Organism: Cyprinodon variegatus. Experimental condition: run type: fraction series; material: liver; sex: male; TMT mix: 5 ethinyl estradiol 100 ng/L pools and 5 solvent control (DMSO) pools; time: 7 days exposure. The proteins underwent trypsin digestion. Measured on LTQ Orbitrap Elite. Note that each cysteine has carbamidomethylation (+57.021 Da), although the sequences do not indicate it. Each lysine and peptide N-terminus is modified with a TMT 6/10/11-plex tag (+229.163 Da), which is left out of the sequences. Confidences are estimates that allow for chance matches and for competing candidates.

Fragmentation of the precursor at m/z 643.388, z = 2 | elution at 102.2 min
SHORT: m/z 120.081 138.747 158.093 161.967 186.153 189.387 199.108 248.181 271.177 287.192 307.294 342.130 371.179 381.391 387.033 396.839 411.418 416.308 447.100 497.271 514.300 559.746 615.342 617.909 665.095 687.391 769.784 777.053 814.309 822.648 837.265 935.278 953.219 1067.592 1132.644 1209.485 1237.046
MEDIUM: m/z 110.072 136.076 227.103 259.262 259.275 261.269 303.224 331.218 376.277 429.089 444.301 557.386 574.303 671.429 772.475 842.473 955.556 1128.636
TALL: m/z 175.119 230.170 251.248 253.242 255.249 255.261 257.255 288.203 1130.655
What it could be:
  TILNTPELR, 99%
Modifications: only the fixed ones; Chemical formula: C54[13C]4H101N14[15N]O17; Theoretical neutral mass: 1284.7604 Da; Share of listed intensity explained: 27%; Bonds covered: 7 of 8; Species: Cyprinodon variegatus; Observed mass: 1284.761 Da; Stretches of unproven order: P6-E7
Ion assignments: 158.093 [y1-NH3+], 175.119 [y1+], 230.170 [cleaved tag], 271.177 [y2-NH3+], 288.203 [y2+], 303.224 [a1+], 331.218 [b1+], 416.308 [a2+], 444.301 [b2+], 497.271 [y4-NH3+], 514.300 [y4+], 557.386 [b3+], 615.342 [y5+], 671.429 [b4+], 772.475 [b5+], 842.473 [y7+], 955.556 [y8+]